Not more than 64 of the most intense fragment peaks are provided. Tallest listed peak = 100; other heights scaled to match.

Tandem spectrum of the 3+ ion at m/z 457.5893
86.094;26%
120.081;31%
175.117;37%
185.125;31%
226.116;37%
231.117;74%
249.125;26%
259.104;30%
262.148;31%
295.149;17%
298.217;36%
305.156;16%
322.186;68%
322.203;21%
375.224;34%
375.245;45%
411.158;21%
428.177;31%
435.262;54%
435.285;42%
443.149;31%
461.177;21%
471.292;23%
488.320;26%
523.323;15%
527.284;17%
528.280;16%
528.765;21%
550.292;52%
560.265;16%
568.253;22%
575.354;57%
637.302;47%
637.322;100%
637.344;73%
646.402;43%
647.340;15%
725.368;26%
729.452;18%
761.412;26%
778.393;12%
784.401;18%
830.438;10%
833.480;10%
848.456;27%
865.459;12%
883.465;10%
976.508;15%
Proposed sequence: LALPQSDASLLSR
Reliability: high
Modifications: none | Matched intensity: 30% | Cleavages seen: 9 of 12 | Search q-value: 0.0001 | Protein: HEAT repeat-containing protein 1 (HEATR1, Q9H583) | Taxon: Homo sapiens | Residues the ladder does not order: L1-A2, D7-A8
Assigned peaks:
86.094;26% [imm L/I]
120.081;31% [?]
175.117;37% [y1]
185.125;31% [b2]
226.116;37% [?]
231.117;74% [?]
249.125;26% [?]
259.104;30% [?]
262.148;31% [y2]
295.149;17% [?]
298.217;36% [b3]
305.156;16% [?]
322.186;68% [?]
322.203;21% [?]
375.224;34% [?]
375.245;45% [?]
411.158;21% [?]
428.177;31% [internal PQSD]
435.262;54% [?]
435.285;42% [?]
443.149;31% [?]
461.177;21% [?]
471.292;23% [y4-NH3]
488.320;26% [y4]
523.323;15% [b5]
527.284;17% [?]
528.280;16% [y10-H2O(2+)]
528.765;21% [y10-NH3(2+)]
550.292;52% [?]
560.265;16% [?]
568.253;22% [?]
575.354;57% [y5]
637.302;47% [?]
637.322;100% [?]
637.344;73% [?]
646.402;43% [?]
647.340;15% [?]
725.368;26% [?]
729.452;18% [?]
761.412;26% [y7]
778.393;12% [?]
784.401;18% [?]
830.438;10% [y8-H2O]
833.480;10% [?]
848.456;27% [y8]
865.459;12% [?]
883.465;10% [b9]
976.508;15% [y9]

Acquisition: organism=Homo sapiens. Experimental condition: strain: induced pluripotent stem cell line 606A1, passage 46; material: cell lysate. Digestion enzyme: trypsin. MS used: TripleTOF 5600.